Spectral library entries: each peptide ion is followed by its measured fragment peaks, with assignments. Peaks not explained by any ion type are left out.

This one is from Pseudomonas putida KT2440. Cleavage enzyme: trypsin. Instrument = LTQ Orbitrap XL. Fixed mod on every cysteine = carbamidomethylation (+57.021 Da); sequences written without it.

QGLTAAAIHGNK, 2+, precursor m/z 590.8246
84.081 -- 8 <Imm-K-NH3>
86.097 -- 49 <Imm-L/I>
110.071 -- 78 <Imm-H>
129.102 -- 47 <y1-H2O>
130.085 -- 8 <y1-NH3>
147.112 -- 30 <y1>
168.076 -- 17 <b2-H2O>
186.087 -- 33 <b2>
299.172 -- 21 <b3>
318.177 -- 28 <y3>
455.237 -- 52 <y4>
581.819 -- 100 <p-H2O++>
639.355 -- 28 <y6>
710.393 -- 54 <y7>
781.427 -- 48 <y8>
882.478 -- 41 <y9>
Confidence in the match: almost certain

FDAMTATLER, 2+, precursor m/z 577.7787
84.045 -- 11 <Imm-E-H2O>
86.097 -- 70 <Imm-L/I>
104.053 -- 4 <Imm-M>
120.081 -- 100 <Imm-F>
175.119 -- 40 <y1>
235.107 -- 26 <a2>
263.102 -- 81 <b2>
334.139 -- 49 <b3>
518.291 -- 9 <y4>
589.332 -- 29 <y5>
690.377 -- 75 <y6>
821.413 -- 30 <y7>
892.451 -- 43 <y8>
1007.472 -- 4 <y9>
Confidence in the match: almost certain

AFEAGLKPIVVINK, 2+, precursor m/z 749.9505
120.081 -- 13 <Imm-F>
129.102 -- 80 <y1-H2O>
147.112 -- 23 <y1>
191.117 -- 43 <a2>
219.112 -- 43 <b2>
244.128 -- 13 <y2-NH3>
261.155 -- 100 <y2>
348.154 -- 23 <b3>
374.239 -- 26 <y3>
576.375 -- 6 <y11++>
589.300 -- 14 <b6>
782.510 -- 42 <y7>
1026.604 -- 33 <b10>
1080.701 -- 6 <y10>
1125.662 -- 26 <b11>
Confidence in the match: almost certain